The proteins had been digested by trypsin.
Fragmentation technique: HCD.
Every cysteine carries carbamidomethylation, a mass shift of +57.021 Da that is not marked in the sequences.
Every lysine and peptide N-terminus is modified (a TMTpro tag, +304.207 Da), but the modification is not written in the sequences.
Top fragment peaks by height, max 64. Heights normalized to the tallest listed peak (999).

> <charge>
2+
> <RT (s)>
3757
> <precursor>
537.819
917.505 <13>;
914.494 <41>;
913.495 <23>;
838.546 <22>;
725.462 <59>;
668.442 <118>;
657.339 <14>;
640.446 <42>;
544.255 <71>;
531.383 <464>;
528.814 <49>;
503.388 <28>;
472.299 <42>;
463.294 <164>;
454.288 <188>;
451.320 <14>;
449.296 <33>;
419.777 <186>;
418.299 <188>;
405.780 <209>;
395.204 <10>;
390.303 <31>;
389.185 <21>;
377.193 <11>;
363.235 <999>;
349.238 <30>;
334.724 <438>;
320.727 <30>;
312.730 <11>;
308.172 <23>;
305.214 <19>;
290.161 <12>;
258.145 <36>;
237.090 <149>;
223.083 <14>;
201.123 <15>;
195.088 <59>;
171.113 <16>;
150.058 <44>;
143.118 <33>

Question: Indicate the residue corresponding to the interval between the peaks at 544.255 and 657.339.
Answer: The gap is 113.084, which matches leucine or isoleucine (L/I), residue mass 113.084.

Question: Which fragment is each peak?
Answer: y1 +M 150.058, y2 +S 237.090, y5 +HGL 544.255, y6 +I 657.339, b1 +L 418.299, b2 +I 531.383, b3 +H 668.442, b4 +G 725.462, b4²⁺ 363.235, b5 +L 838.546, b5²⁺ 419.777, b6²⁺ +S 463.294, y4-H2O 389.185, b6-H2O²⁺ 454.288, a1 390.303, a2 503.388, a3 640.446, precursor-H2O²⁺ 528.814, internal-GL-CO 143.118, internal-GL 171.113, internal-HG 195.088, internal-LS 201.123, internal-GLS 258.145, internal-IHG 308.172, internal-HGLS 395.204, tag ion 305.214

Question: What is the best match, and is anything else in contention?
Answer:
  LIHGLSM | 0.98

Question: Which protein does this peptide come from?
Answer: Cullin-2 (Cul2, Q9D4H8), residues 443 to 449.

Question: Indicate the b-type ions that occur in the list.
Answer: b1, b2, b3, b4, b5 and b6.

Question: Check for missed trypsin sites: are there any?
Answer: Missed cleavages: none.